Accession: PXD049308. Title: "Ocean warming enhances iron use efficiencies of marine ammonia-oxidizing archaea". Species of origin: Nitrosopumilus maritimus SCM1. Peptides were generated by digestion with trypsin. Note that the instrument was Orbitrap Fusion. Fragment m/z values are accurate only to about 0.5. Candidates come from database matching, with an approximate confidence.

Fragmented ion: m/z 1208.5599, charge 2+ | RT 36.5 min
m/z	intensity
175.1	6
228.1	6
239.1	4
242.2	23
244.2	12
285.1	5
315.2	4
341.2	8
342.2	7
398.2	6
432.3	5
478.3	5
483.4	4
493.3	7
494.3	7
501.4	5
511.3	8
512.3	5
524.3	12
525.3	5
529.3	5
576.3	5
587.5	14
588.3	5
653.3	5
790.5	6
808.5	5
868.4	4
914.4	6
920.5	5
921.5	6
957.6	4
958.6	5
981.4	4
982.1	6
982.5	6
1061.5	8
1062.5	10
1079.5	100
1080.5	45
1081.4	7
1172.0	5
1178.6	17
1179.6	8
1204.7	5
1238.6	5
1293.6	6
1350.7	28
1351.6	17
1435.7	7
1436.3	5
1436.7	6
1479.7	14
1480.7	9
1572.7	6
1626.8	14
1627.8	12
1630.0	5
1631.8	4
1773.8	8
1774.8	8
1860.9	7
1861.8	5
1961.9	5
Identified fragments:
y1 +R: 175.1
y4 +SFD: 524.3
y5 +E: 653.3
y7 +SQ: 868.4
y8 +N: 982.5
y9 +P: 1079.5
y10 +V: 1178.6
y11 +D: 1293.6
y12 +G: 1350.7
y13 +E: 1479.7
y14 +F: 1626.8
y15 +F: 1773.8
y16 +S: 1860.9
y17^2+ +T: 981.4
b2 +IQ: 242.2
b3 +V: 341.2
b7: 790.5
b11: 1238.6
y9-H2O: 1061.5
y9-NH3: 1062.5
b8-NH3: 920.5
y4 isotope: 525.3
y9 isotope: 1080.5
y10 isotope: 1179.6
y12 isotope: 1351.6
y13 isotope: 1480.7
y14 isotope: 1627.8
y15 isotope: 1774.8
y16 isotope: 1861.8
Peptide call: IQVNTSFFEGDVPNSQESFDR (confidence 99%)
Theoretical neutral mass: 2415.0979 Da; Error: +3.0 ppm; Share of listed intensity explained: 66%; Cleavages seen: 16 of 20; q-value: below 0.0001; Protein: Endonuclease GajA/Old nuclease/RecF-like AAA domain-containing protein (Nmar_1398, A9A3N2); Location: 150-170; Precursor neutral mass: 2415.105 Da